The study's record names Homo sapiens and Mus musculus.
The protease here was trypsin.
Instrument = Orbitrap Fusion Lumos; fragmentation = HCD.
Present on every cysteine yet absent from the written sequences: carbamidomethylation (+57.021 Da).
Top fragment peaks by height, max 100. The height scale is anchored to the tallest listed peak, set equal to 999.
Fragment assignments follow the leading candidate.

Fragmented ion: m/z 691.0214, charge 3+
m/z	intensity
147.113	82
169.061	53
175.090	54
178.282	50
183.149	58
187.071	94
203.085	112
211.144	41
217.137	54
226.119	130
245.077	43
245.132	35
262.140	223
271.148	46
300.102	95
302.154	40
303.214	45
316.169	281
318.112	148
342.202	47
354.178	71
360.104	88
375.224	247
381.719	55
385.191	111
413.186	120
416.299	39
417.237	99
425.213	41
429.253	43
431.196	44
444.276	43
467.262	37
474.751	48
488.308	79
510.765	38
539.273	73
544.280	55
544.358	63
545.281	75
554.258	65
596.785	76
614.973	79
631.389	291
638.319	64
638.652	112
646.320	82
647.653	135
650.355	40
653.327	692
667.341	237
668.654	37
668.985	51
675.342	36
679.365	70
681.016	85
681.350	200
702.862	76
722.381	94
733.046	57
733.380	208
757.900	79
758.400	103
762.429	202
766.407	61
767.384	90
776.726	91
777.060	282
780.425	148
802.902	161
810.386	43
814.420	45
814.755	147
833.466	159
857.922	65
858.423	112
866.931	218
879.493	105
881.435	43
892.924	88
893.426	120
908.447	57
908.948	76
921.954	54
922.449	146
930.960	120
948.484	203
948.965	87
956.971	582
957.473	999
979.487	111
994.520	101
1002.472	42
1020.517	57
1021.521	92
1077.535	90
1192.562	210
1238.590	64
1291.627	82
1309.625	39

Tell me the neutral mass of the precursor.
Evaluating 3 × (m/z − 1.00728) gives 2070.042 Da.

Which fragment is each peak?
y1 147.113 | a2 183.149 | b2 211.144 | y2 303.214 | internal DAM 318.112 | internal ELV 342.202 | internal PQQ 354.178 | internal DED 360.104 | y6²⁺ 381.719 | y3 416.299 | y7²⁺ 417.237 | internal PQQA 425.213 | b4 467.262 | y8²⁺ 474.751 | y9²⁺ 539.273 | y4 544.358 | internal PQQAE 554.258 | y10²⁺ 596.785 | y5 631.389 | y11²⁺ 646.320 | y17³⁺ 653.327 | b6 667.341 | y12²⁺ 702.862 | y6 762.429 | y13²⁺ 767.384 | b7 780.425 | y14²⁺ 802.902 | y7 833.466 | y15-H2O²⁺ 857.922 | y15-NH3²⁺ 858.423 | y15²⁺ 866.931 | b8 879.493 | y16-H2O²⁺ 921.954 | y16-NH3²⁺ 922.449 | y16²⁺ 930.960 | y17²⁺ 979.487 | b9 994.520 | y9 1077.535 | y10 1192.562 | b11 1238.590 | y11 1291.627 | b12 1309.625

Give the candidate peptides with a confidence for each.
- IPQQAELVDEDAMSQIRK 99%